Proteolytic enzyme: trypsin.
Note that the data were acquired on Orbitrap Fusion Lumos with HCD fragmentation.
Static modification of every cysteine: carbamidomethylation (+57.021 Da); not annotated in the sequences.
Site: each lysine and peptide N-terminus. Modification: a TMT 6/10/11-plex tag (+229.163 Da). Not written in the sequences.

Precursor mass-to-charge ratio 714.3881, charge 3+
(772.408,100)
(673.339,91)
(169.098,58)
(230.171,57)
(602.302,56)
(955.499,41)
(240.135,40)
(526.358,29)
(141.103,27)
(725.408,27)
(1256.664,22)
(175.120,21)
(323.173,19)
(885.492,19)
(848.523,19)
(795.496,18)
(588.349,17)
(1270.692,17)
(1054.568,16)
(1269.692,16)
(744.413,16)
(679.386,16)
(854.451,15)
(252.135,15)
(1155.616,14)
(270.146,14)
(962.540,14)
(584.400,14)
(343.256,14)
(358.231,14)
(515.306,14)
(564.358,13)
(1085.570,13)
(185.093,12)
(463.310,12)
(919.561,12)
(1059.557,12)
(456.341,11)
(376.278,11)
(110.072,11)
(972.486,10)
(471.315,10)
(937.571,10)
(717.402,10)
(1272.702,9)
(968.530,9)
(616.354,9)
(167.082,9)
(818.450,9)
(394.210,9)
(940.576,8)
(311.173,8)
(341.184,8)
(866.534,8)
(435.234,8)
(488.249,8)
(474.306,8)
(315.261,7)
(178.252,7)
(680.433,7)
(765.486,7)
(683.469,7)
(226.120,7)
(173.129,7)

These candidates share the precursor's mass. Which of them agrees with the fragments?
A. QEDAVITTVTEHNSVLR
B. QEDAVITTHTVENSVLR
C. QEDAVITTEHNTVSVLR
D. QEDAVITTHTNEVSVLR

A
Tally of matched b and y ions: 14 for A, 12 for B, 10 for C and 10 for D.

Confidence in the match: 99%
Identified fragments:
175.12  y1
474.31  y4
588.35  y5
725.41  y6
854.45  y7
955.50  y8
1054.57  y9
1155.62  y10
1256.66  y11
358.23  b1
602.30  b3
673.34  b4
772.41  b5
885.49  b6
968.53  b7-H2O
1269.69  b10-H2O
744.41  a5
110.07  imm(H)
230.17  intact tag
1270.69  b10-H2O 13C